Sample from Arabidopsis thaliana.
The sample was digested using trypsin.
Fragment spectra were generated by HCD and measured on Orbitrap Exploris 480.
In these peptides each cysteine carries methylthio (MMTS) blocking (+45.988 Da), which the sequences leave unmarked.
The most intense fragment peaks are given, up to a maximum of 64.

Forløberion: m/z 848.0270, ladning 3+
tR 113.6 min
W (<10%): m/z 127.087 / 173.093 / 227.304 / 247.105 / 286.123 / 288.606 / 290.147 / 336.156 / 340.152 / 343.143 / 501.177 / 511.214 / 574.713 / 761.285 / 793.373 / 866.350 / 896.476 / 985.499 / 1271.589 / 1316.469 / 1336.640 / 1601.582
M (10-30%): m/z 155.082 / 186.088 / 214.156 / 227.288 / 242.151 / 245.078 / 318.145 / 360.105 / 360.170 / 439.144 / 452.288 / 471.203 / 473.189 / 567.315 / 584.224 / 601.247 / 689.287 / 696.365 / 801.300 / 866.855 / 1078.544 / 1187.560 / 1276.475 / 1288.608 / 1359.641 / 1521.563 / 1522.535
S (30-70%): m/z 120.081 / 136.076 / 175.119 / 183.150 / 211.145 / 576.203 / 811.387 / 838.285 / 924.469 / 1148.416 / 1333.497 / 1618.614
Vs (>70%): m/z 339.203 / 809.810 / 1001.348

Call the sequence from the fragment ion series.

Taking the precursor at m/z 848.0270 with its charge of 3+, we get a neutral mass of 2541.059 Da.

y series, read from the C-terminus, starting from water plus a proton (19.018):
y1 175.119: +156.101 = R
y2 290.147: +115.028 = D
y3 439.144: +148.997 = C(+45.99)
y4 576.203: +137.059 = H
y5 689.287: +113.084 = L/I
y6 838.285: +148.998 = C(+45.99)
y7 1001.348: +163.063 = Y
y8 1148.416: +147.068 = F
y9 1276.475: +128.059 = Q
y10 1333.497: +57.022 = G
y12 1521.563: +188.066 = tentatively G + M, or S + T, order unknown
y13 1618.614: +97.051 = P
End of the y ladder to MH+: 923.45 = a stretch of undetermined residues

The b ladder begins at 1.007 (a proton) and is read from the N-terminus:
b2 211.145: +210.138 = tentatively L/I + P, order unknown
b3 339.203: +128.058 = Q
b4 452.288: +113.085 = L/I
b5 567.315: +115.027 = D
b6 696.365: +129.050 = E
b7 811.387: +115.022 = D
b8 924.469: +113.082 = L/I
b10 1078.544: +154.075 = tentatively G + P, order unknown

Across the two ladders, b 1078.544 to the complement of y 1521.563: 57.03 = G
Across the two ladders, b 1078.544 to the complement of y 1333.497: 131.03 = M

These singly charged ions give only part of the sequence: {210.138}QLDEDLPGMGQFYCLHCDR. Any L could be I.

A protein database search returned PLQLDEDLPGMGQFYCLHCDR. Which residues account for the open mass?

210.138: PL, 210.137 by calculation
Whole peptide: calculated 2541.062 Da, measured 2541.059.

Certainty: 99%
Peak annotations: 175.12 (y1), 290.15 (y2), 439.14 (y3), 576.20 (y4), 288.61 (y4²⁺), 689.29 (y5), 838.29 (y6), 1001.35 (y7), 501.18 (y7²⁺), 1148.42 (y8), 574.71 (y8²⁺), 1276.48 (y9), 1333.50 (y10), 1521.56 (y12), 761.29 (y12²⁺), 1618.61 (y13), 809.81 (y13²⁺), 866.35 (y14²⁺), 211.15 (b2), 339.20 (b3), 452.29 (b4), 567.32 (b5), 696.37 (b6), 811.39 (b7), 924.47 (b8), 1078.54 (b10), 1316.47 (y10-NH3), 1601.58 (y13-NH3), 801.30 (y13-NH3²⁺), 793.37 (b7-H2O), 183.15 (a2), 896.48 (a8), 127.09 (int. PG-CO), 155.08 (int. PG), 186.09 (int. GQ), 214.16 (int. LQ-CO), 242.15 (int. LQ), 245.08 (int. DE), 286.12 (int. PGM), 343.14 (int. PGMG), 360.11 (int. DED), 471.20 (int. PGMGQ), 473.19 (int. LDED), 120.08 (immonium F), 136.08 (immonium Y), 866.86 (y14²⁺ 13C)